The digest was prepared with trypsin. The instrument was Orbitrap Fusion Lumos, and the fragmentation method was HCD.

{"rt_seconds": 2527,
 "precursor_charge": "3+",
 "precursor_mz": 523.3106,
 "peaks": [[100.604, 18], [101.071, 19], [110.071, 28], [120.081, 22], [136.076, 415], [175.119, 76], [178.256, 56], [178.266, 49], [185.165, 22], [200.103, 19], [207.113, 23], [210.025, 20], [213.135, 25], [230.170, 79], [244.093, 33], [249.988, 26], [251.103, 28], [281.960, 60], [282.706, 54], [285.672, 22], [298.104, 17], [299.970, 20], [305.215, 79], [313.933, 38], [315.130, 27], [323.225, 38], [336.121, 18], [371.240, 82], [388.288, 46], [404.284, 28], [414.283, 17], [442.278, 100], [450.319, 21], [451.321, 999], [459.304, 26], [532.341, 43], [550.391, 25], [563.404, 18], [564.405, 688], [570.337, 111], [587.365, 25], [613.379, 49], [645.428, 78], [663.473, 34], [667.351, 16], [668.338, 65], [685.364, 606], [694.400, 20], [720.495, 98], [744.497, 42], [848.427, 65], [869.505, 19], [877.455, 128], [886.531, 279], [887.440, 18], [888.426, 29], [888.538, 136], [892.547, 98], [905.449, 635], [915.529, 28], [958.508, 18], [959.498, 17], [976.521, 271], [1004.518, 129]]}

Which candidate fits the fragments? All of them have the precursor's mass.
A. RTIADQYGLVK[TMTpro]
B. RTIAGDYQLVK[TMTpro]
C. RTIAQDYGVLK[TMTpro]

RTIAQDYGVLK[TMTpro] (C). Matched b and y ions by option: 9 for A, 6 for B and 13 for C.

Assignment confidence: 0.99
Ion assignments:
101.071  imm Q
136.076  imm Y
200.103  int(AQ)
244.093  int(QD)
282.706  y_2^2
285.672  b_5^2
305.215  whole tag
315.130  int(AQD)
336.121  int(DYG)
371.240  b_3
414.283  a_4
442.278  b_4
451.321  y_1
564.405  y_2
570.337  b_5
663.473  y_3
667.351  b_6-H2O
668.338  b_6-NH3
685.364  b_6
720.495  y_4
848.427  b_7
877.455  a_8
887.440  b_8-H2O
888.426  b_8-NH3
905.449  b_8
976.521  a_9
1004.518  b_9